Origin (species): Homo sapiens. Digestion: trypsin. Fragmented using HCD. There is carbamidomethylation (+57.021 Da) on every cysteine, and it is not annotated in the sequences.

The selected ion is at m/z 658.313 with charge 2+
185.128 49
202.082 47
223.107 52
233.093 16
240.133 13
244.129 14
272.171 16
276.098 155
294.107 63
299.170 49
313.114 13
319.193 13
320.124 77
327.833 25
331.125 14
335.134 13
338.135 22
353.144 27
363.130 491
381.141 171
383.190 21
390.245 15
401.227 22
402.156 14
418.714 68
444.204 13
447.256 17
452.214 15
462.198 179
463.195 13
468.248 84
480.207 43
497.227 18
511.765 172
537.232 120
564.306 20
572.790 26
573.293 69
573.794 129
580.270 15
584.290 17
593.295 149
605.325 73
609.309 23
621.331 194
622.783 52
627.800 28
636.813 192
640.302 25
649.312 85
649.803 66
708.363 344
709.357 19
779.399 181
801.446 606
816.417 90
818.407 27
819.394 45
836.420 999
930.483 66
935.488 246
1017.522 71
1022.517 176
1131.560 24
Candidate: [Carbamyl]-SYSVGASGSSSRK (almost certain, 99%)
Mods: carbamylation on the N-terminus | Chemical formula: C52H86N18O22 | Bond coverage: 9 of 12 | Protein: Cleavage and polyadenylation specificity factor subunit 7 (CPSF7, Q8N684) | Protein positions: 407-419 | Species: Homo sapiens | Neutral mass: 1314.611 Da
What each peak is: {"244.129": "SVG internal", "276.098": "b2-H2O", "294.107": "b2", "353.144": "a3", "363.130": "b3-H2O", "381.141": "b3", "390.245": "y3", "418.714": "y9++", "452.214": "a4", "462.198": "b4-H2O", "468.248": "y10++", "480.207": "b4", "511.765": "y11++", "537.232": "b5", "564.306": "y5", "584.290": "y12-H2O++", "593.295": "y12++", "621.331": "y6", "649.312": "p-H2O++", "649.803": "p-NH3++", "708.363": "y7", "779.399": "y8", "818.407": "y9-H2O", "819.394": "y9-NH3", "836.420": "y9", "935.488": "y10", "1022.517": "y11"}